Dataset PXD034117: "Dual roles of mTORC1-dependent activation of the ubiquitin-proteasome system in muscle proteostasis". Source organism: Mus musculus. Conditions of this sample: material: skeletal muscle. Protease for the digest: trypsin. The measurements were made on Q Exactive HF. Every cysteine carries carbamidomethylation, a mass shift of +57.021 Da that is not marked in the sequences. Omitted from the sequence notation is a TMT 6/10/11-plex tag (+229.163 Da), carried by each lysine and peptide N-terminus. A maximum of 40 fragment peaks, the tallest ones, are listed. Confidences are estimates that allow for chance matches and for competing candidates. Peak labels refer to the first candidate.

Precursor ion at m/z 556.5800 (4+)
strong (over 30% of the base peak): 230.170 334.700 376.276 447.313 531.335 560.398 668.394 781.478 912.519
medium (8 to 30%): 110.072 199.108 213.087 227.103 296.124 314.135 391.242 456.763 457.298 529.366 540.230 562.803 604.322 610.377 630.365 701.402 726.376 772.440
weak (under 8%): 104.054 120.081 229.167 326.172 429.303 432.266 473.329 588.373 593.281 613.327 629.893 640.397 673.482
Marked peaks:
mz,ion
447.313,y(2)
376.276,y(1)
668.394,b(4)
230.170,intact tag
334.700,b(4)++
912.519,b(6)
560.398,y(3)
781.478,b(5)
531.335,b(3)
391.242,b(5)++
227.103,PE internal
110.072,H immonium
314.135,PDT internal
456.763,b(6)++
604.322,b(9)-H2O++
296.124,PDT-H2O internal
213.087,PD internal
726.376,b(11)++
199.108,TP internal
540.230,PDTPE internal
562.803,b(8)++
673.482,y(4)
640.397,a(4)
326.172,PEV internal
429.303,y(2)-H2O
613.327,b(9)++
104.054,M immonium
432.266,b(2)
Putative peptide: TTVHIMPDTPEVILAK
Estimated confidence: almost certain
Modifications: only the fixed ones
Chemical formula: C95[13C]8H173N21[15N]2O28S
Calculated monoisotopic mass: 2222.2750 Da
Precursor mass error: +7.1 ppm
Bonds covered: 12 of 15
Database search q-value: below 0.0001
Protein: Nebulin (Neb, A0A571BF58)
Protein's organism: Mus musculus
Order not shown by the fragments: T1-T2, P7-D8, P10-E11